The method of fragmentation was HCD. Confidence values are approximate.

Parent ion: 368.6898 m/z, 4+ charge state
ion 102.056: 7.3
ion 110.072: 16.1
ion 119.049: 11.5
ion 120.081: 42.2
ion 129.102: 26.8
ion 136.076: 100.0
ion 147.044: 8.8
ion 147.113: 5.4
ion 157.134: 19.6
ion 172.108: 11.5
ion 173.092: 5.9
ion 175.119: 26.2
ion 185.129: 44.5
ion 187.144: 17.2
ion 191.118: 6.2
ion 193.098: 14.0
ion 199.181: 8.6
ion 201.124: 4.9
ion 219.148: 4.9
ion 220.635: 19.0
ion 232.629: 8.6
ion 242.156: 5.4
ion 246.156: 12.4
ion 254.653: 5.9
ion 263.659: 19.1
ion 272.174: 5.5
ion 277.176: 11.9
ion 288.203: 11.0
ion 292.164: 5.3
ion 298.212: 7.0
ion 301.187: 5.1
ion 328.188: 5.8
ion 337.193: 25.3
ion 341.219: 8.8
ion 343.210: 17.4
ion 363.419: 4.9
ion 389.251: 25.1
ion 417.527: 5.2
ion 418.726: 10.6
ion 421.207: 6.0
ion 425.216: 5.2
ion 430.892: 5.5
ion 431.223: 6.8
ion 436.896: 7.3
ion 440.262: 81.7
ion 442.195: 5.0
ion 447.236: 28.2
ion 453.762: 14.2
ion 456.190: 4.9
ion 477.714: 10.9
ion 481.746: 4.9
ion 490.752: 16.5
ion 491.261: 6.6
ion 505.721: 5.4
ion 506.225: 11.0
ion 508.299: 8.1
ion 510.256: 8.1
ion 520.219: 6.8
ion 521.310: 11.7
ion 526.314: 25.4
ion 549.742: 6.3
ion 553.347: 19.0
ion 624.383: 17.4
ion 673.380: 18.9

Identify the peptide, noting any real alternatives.
1. YKEASGYFHTLR 0.99

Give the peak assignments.
imm E 102.056
imm H 110.072
imm F 120.081
imm Y 136.076
y1 175.119
y4-H2O(2+) 254.653
y4(2+) 263.659
y2 288.203
b2 292.164
y5-H2O(2+) 328.188
y5(2+) 337.193
y3 389.251
y6(2+) 418.726
b3 421.207
y11(3+) 436.896
y7(2+) 447.236
y8-H2O(2+) 481.746
y8(2+) 490.752
y4-H2O 508.299
y4 526.314
y5 673.380

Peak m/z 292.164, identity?
That peak, m/z 292.164, is b2: the first 2 residues (YK), charge 1+.

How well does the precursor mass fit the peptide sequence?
+3.1 ppm, based on a calculated m/z of 368.6887.

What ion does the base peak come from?
The peak at m/z 136.076 is assigned to imm Y, which represents the immonium ion of tyrosine.